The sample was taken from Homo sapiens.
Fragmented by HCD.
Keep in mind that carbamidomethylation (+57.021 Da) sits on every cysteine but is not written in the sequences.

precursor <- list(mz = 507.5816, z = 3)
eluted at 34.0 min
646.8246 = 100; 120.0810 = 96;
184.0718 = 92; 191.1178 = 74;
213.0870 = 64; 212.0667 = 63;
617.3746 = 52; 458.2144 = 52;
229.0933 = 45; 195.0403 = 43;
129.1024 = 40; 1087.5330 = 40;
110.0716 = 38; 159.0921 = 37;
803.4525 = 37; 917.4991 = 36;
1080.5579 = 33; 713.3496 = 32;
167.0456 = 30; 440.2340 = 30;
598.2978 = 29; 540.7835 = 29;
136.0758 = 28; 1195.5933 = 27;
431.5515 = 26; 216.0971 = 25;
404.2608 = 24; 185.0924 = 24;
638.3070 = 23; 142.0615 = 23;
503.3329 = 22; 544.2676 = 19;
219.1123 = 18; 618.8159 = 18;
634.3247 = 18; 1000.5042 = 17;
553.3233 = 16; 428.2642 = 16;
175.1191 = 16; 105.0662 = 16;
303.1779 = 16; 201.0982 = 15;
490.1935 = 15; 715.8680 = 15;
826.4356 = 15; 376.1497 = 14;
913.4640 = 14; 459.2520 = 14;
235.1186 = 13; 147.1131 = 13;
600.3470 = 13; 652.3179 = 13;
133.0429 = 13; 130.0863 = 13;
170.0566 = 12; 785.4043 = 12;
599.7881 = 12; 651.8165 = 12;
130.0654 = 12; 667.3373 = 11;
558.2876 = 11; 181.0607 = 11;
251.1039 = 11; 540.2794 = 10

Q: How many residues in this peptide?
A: Peptide length = 12 residues.

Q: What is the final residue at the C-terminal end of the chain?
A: It is threonine (T).

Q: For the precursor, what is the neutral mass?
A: 1519.723 Da, the result of (m/z minus 1.00728) times 3.

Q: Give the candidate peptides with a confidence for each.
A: NNPDYNWNVRKT (high, 99%)

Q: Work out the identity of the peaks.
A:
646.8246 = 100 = y10(2+); 120.0810 = 96 = none;
184.0718 = 92 = none; 191.1178 = 74 = none;
213.0870 = 64 = none; 212.0667 = 63 = b2-NH3;
617.3746 = 52 = y5; 458.2144 = 52 = none;
229.0933 = 45 = b2; 195.0403 = 43 = none;
129.1024 = 40 = none; 1087.5330 = 40 = none;
110.0716 = 38 = none; 159.0921 = 37 = imm(W);
803.4525 = 37 = y6; 917.4991 = 36 = y7;
1080.5579 = 33 = y8; 713.3496 = 32 = none;
167.0456 = 30 = none; 440.2340 = 30 = none;
598.2978 = 29 = y9(2+); 540.7835 = 29 = y8(2+);
136.0758 = 28 = imm(Y); 1195.5933 = 27 = y9;
431.5515 = 26 = y10(3+); 216.0971 = 25 = none;
404.2608 = 24 = y3; 185.0924 = 24 = none;
638.3070 = 23 = y10-NH3(2+); 142.0615 = 23 = none;
503.3329 = 22 = y4; 544.2676 = 19 = none;
219.1123 = 18 = none; 618.8159 = 18 = none;
634.3247 = 18 = none; 1000.5042 = 17 = none;
553.3233 = 16 = none; 428.2642 = 16 = none;
175.1191 = 16 = none; 105.0662 = 16 = none;
303.1779 = 16 = none; 201.0982 = 15 = a2;
490.1935 = 15 = internal-NPDY; 715.8680 = 15 = none;
826.4356 = 15 = none; 376.1497 = 14 = internal-PDY;
913.4640 = 14 = none; 459.2520 = 14 = y7(2+);
235.1186 = 13 = none; 147.1131 = 13 = none;
600.3470 = 13 = y5-NH3; 652.3179 = 13 = none;
133.0429 = 13 = none; 130.0863 = 13 = none;
170.0566 = 12 = none; 785.4043 = 12 = none;
599.7881 = 12 = none; 651.8165 = 12 = none;
130.0654 = 12 = none; 667.3373 = 11 = none;
558.2876 = 11 = none; 181.0607 = 11 = none;
251.1039 = 11 = none; 540.2794 = 10 = none